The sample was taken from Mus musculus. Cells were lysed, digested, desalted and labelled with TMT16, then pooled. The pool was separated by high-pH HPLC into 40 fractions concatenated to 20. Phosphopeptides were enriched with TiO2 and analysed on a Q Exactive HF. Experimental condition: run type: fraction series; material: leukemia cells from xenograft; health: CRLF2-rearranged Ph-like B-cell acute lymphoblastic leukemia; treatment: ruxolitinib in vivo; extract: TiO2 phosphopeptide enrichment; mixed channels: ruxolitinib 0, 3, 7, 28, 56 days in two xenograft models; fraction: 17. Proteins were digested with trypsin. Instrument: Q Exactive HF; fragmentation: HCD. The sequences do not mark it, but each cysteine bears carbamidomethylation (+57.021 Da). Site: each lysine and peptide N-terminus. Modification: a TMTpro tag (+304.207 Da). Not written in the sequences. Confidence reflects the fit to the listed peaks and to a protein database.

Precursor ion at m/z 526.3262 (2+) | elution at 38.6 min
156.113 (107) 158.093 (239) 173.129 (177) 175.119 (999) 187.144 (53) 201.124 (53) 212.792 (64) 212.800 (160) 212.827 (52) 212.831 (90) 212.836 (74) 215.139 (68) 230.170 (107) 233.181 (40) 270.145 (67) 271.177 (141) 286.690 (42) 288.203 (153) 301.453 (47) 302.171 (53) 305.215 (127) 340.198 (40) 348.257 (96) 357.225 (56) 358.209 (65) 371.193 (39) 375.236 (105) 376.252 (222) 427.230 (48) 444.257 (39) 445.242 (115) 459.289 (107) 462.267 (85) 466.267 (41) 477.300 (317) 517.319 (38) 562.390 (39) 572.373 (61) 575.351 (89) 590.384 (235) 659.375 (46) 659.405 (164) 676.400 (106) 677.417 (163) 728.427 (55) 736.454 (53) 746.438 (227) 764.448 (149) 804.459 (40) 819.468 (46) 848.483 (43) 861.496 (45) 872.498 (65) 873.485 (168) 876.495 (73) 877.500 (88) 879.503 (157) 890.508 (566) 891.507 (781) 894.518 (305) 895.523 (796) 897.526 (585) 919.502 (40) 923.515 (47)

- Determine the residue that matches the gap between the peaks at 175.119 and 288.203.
  Observed 113.084, residue mass 113.084, matched to leucine or isoleucine (L/I).

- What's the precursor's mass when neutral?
  1050.638 Da = 2 × (m/z − 1.00728).

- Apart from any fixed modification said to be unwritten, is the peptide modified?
  No, none.

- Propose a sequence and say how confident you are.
  ATLSSIR
Reliability: 99%

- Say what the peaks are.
  158.093: y1-NH3, 173.129: int LS-CO, 175.119: y1, 187.144: int TL-CO, 201.124: int LS, 215.139: int TL, 271.177: y2-NH3, 288.203: y2, 302.171: int TLS, 305.215: whole tag, 348.257: a1, 357.225: y3-H2O, 358.209: y3-NH3, 375.236: y3, 376.252: b1, 444.257: y4-H2O, 445.242: y4-NH3, 459.289: b2-H2O, 462.267: y4, 477.300: b2, 517.319: prec-H2O²⁺, 562.390: a3, 572.373: b3-H2O, 575.351: y5, 590.384: b3, 659.375: y6-NH3, 659.405: b4-H2O, 676.400: y6, 677.417: b4, 736.454: a5, 746.438: b5-H2O, 764.448: b5

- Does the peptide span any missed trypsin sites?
  Missed sites: 0.

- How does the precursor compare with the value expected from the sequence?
  Theoretical m/z = 526.3252, thus error = +1.9 ppm.

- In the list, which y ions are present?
  y1, y2, y3, y4, y5 and y6.